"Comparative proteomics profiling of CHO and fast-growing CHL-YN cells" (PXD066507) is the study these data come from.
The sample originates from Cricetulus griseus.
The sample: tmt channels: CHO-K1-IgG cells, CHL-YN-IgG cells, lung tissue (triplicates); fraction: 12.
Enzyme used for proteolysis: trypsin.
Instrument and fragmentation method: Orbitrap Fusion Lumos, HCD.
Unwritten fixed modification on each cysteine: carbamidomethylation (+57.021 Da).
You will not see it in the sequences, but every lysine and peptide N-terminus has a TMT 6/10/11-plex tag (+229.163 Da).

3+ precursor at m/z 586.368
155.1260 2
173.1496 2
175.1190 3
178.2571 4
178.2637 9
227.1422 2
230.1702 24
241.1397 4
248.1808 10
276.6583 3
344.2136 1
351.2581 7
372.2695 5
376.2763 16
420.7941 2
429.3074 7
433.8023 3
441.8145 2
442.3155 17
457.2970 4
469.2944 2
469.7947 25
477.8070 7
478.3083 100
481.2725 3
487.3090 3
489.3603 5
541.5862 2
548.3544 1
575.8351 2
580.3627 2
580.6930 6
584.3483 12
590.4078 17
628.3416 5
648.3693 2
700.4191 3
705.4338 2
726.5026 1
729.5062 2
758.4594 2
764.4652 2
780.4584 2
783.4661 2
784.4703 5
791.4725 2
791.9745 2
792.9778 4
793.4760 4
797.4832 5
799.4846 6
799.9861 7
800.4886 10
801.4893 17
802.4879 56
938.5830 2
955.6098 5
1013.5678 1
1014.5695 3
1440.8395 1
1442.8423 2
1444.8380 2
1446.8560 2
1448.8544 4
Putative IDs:
- KRPDPDTLK, 0.99
Explained intensity: 61% | Cleavages seen: 7 of 8 | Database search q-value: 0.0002 | Organism: Cricetulus griseus | Order taken from the database: K1-R2
Peak assignments: cleaved tag (230.1702), y4-H2O++ (344.2136), b2++ (372.2695), y1+ (376.2763), b3++ (420.7941), b4-NH3++ (469.7947), b4++ (478.3083), y2+ (489.3603), b6-NH3++ (575.8351), precursor-H2O+++ (580.3627), precursor-NH3+++ (580.6930), b6++ (584.3483), y3+ (590.4078), y4+ (705.4338), b2-NH3+ (726.5026), y5-H2O+ (784.4703), y5+ (802.4879), b4-NH3+ (938.5830), b4+ (955.6098), y7+ (1014.5695)